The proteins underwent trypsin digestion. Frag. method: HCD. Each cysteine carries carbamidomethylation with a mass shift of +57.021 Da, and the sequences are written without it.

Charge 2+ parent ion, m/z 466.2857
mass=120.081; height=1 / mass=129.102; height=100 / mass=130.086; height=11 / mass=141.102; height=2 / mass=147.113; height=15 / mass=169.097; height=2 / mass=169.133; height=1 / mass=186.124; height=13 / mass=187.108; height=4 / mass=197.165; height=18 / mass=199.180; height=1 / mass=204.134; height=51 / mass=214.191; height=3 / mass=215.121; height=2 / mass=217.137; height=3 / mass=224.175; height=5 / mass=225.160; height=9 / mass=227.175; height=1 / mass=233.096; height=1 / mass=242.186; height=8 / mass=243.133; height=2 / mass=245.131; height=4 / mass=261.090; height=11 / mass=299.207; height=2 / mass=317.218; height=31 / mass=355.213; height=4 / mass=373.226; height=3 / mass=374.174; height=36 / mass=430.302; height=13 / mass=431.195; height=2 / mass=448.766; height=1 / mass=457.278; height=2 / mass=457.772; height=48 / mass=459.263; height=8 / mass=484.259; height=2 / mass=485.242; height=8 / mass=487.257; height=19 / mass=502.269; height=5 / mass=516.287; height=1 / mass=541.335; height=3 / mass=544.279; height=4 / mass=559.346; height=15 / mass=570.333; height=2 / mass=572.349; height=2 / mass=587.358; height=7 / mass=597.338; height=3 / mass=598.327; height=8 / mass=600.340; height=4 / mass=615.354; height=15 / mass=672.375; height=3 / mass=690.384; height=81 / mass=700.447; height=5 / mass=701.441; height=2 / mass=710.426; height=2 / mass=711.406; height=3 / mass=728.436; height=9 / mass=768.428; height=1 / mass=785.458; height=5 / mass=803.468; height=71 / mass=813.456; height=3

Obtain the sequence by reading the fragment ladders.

In neutral form, the 2+ precursor at m/z 466.2857 has a mass of 930.557 Da.

Reading the y ions from the C-terminus, with water plus a proton (19.018) as the start:
y1 147.113: +128.095 = K
y2 204.134: +57.021 = G
y3 317.218: +113.084 = L/I
y4 430.302: +113.084 = L/I
y5 559.346: +129.044 = E
y6 690.384: +131.038 = M
y7 803.468: +113.084 = L/I
End of the y ladder to MH+: 128.10 = K

b series read N-terminus first; origin at a proton (1.007):
b2 242.186: +241.179 = possibly K + L/I (order not shown)
b3 373.226: +131.040 = M
b4 502.269: +129.043 = E
b5 615.354: +113.085 = L/I
b6 728.436: +113.082 = L/I
b7 785.458: +57.022 = G
Delta (MH+ - H2O - last b): 128.10 = K

The matched sequence, KLMEIIGK, has a theoretical mass of 930.557 Da. Caveat: nothing in these steps tells L from I.

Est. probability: 99%
Explained peaks:
y1-H2O 129.102
y6 690.384
y7 803.468
y2 204.134
precursor-NH3++ 457.772
internal LME 374.174
y3 317.218
internal LMEI 487.257
y5 559.346
b5 615.354
y1 147.113
y2-H2O 186.124
y4 430.302
internal ME 261.090
y1-NH3 130.086
b2-NH3 225.160
b6 728.436
b2 242.186
b5-NH3 598.327
b4-NH3 485.242
a5 587.358
b4 502.269
b2-H2O 224.175
b7 785.458
internal LM 245.131
b3-H2O 355.213
y2-NH3 187.108
b3 373.226
a2 214.191
y6-H2O 672.375
internal LM-CO 217.137
b6-NH3 711.406
y5-H2O 541.335
b5-H2O 597.338
internal EI 243.133
b6-H2O 710.426
b4-H2O 484.259
y3-H2O 299.207
precursor-H2O++ 457.278
internal II 227.175
internal II-CO 199.180
b7-NH3 768.428
internal ME-CO 233.096